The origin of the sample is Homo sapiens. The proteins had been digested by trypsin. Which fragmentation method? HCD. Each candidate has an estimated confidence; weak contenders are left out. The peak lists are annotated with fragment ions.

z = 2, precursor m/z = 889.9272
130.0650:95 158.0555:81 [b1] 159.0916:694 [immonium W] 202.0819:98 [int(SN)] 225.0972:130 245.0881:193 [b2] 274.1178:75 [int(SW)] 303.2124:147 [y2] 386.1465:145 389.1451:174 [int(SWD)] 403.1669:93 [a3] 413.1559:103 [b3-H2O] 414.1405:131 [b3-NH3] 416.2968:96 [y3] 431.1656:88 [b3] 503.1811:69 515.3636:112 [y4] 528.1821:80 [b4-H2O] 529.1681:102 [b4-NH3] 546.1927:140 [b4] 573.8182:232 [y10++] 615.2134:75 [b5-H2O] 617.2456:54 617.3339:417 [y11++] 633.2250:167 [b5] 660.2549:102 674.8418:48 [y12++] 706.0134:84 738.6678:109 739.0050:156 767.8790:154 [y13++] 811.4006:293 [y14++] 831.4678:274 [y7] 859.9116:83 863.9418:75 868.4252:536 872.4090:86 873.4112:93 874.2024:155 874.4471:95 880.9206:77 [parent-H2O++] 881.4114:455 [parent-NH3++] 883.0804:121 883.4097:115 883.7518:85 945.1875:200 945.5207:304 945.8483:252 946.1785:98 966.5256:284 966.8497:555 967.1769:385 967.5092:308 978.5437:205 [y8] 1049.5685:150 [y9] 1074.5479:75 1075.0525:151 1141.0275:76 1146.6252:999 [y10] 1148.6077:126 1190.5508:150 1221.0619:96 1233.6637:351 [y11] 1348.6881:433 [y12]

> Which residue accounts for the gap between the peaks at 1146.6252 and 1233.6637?
The peaks are 87.0385 apart, matching serine (S) with residue mass 87.0320.

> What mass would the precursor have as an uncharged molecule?
With 1.00728 as the proton mass, (m/z − 1.00728) × 2 = 1777.840 Da.

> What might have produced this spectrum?
(carb)-NSWDSPAFSNDVIRK
Assignment confidence: near certain
Also possible: none

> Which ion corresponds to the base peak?
The annotation at m/z 1146.6252 is y10, which stands for the last 10 residues (PAFSNDVIRK), charge 1+.

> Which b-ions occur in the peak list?
b1, b2, b3, b4 and b5.